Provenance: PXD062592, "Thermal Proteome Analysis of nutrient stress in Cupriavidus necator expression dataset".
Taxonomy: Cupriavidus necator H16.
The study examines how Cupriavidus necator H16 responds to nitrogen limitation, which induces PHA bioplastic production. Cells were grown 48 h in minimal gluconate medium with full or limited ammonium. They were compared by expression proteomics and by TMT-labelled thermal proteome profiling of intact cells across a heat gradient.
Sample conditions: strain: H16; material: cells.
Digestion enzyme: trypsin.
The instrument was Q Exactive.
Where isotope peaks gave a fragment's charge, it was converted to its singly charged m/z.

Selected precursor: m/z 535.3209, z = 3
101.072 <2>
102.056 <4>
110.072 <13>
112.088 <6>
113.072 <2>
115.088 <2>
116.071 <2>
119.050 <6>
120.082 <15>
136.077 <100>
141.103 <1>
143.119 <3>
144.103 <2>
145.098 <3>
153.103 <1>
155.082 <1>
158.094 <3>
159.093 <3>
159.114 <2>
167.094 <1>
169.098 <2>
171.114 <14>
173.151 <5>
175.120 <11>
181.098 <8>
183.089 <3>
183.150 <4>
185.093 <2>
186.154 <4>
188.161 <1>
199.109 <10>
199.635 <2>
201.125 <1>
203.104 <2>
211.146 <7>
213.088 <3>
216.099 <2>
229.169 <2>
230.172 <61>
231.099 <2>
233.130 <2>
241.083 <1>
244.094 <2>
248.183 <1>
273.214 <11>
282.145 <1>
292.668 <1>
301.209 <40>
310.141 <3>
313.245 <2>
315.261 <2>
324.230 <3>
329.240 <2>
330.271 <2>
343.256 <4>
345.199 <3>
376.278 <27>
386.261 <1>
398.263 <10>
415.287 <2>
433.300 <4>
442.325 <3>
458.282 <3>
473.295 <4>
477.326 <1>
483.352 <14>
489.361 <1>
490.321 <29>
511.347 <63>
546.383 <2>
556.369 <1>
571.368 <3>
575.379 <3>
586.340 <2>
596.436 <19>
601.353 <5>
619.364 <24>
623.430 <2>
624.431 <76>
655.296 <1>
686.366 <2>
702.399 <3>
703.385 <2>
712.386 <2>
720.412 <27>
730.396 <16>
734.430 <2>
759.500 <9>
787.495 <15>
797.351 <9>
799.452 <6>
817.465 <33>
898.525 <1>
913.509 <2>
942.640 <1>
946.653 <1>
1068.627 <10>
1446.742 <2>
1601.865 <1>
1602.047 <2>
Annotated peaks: y1 at 376.278; y2 at 490.321; y3 at 619.364; y4 at 720.412; y5 at 817.465; b1 at 301.209; b2 at 398.263; b3 at 511.347; b4 at 624.431; b5 at 787.495; y2-NH3 at 473.295; y3-H2O at 601.353; y4-H2O at 702.399; y4-NH3 at 703.385; y5-H2O at 799.452; a1 at 273.214; a3 at 483.352; a4 at 596.436; a5 at 759.500; internal PT-CO at 171.114; internal PT-H2O at 181.098; internal PL-CO at 183.150; internal PT at 199.109; internal TE-CO at 203.104; internal PL at 211.146; internal TE-H2O at 213.088; internal EN-CO at 216.099; internal TE at 231.099; internal EN at 244.094; internal PLL at 324.230; imm E at 102.056; imm Y at 136.077; tag ion at 230.172
Assignment: [TMT6plex]-APLLYPTENK[TMT6plex]
Match confidence: firm, 99%
Molecular formula: C69[13C]8H124N14[15N]2O20 | Theoretical neutral mass: 1602.9387 Da | Precursor mass error: +1.4 ppm | Bond coverage: 9 of 9 | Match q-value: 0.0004 | Protein match: Periplasmic nitrate reductase, electron transfer subunit (napB, P39186)